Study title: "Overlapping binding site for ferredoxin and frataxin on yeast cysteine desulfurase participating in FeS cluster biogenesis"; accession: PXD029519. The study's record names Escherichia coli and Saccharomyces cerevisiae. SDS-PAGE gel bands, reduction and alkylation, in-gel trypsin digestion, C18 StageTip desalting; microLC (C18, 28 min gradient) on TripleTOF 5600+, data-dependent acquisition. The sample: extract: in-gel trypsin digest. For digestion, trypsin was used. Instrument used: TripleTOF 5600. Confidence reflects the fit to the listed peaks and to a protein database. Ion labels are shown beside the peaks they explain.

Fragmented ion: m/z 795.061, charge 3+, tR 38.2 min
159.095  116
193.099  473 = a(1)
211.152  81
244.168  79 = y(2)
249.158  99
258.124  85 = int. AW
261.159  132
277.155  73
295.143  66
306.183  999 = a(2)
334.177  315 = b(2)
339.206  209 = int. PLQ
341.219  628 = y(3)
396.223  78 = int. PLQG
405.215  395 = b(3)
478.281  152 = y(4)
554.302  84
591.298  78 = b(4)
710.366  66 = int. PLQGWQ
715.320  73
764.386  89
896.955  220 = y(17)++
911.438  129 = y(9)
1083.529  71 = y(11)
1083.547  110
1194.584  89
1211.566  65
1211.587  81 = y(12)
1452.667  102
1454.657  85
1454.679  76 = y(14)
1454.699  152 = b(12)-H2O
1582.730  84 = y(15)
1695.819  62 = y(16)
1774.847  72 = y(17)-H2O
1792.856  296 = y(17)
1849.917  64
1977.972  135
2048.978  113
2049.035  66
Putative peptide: (+57.02)-YIAWPLQGWQATFGGGDHPPK (moderate, 70%)